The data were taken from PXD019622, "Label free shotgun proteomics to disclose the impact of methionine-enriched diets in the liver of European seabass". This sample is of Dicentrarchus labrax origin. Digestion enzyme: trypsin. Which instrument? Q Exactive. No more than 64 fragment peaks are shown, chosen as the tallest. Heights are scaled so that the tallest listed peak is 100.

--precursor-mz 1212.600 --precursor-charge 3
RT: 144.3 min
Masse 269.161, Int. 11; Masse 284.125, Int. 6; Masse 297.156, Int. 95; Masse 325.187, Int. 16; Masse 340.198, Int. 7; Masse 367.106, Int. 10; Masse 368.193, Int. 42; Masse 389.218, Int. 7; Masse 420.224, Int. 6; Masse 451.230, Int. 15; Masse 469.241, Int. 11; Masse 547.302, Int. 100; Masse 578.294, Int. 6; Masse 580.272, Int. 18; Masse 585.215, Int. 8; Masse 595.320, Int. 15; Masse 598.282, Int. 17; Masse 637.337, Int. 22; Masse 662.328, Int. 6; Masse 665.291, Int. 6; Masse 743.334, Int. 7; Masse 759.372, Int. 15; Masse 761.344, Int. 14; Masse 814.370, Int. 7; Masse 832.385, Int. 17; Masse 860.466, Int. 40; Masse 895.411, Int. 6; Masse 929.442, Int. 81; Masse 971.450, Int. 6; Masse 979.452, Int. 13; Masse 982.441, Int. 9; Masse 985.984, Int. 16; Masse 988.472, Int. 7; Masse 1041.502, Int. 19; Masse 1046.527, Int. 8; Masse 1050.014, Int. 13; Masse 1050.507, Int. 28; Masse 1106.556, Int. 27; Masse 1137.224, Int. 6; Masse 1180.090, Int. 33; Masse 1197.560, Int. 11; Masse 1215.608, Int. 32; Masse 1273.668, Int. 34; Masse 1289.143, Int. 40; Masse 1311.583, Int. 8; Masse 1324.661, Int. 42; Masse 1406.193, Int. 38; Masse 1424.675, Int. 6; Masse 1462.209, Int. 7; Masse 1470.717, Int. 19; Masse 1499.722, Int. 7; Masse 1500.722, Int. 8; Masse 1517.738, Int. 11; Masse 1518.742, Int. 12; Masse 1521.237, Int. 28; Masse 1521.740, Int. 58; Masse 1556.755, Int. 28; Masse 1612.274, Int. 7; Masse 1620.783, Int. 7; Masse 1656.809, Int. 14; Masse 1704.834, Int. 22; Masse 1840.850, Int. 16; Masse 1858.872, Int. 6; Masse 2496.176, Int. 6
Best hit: NLPAQATEYAFAFIQIPQDEDARADVVDC[Carbamidomethyl]IVR
Estimated probability: 99%
Chemical formula: C160H247N43O52S
Calculated mass: 3634.7726 Da
Explained intensity: 84%
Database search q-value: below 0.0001
Protein match: Staphylococcal nuclease domain-containing protein (snd1, A0A8C4P0P1)
Protein positions: 911-942
Species: Dicentrarchus labrax
Precursor neutral mass: 3634.778 Da
Peak annotations: y4 at 547.302, y5 at 662.328, y7 at 860.466, y9 at 1046.527, y11 at 1273.668, y11^2 at 637.337, y13 at 1517.738, y13^2 at 759.372, y16^2 at 929.442, y17^2 at 985.984, y18^2 at 1050.014, y19^2 at 1106.556, y20^2 at 1180.090, y21^2 at 1215.608, y22^2 at 1289.143, y23^2 at 1324.661, y24^2 at 1406.193, y25^2 at 1470.717, y26^2 at 1521.237, y27^2 at 1556.755, y28^2 at 1620.783, y30^2 at 1704.834, b3 at 325.187, b6 at 595.320, b9 at 988.472, b13 at 1424.675, y13-18 at 1499.722, y13-17 at 1500.722, y16-17 at 1840.850, y25-17^2 at 1462.209, y28-17^2 at 1612.274, b6-17 at 578.294, b9-17 at 971.450, b10-18 at 1041.502, int. PAQ at 297.156, int. PAQA at 368.193, int. FIQ at 389.218, int. PAQAT at 469.241, int. PQDED at 585.215, int. PAQATE at 598.282, y18^2 M+1 at 1050.507, y13 M+1 at 1518.742, y26^2 M+1 at 1521.740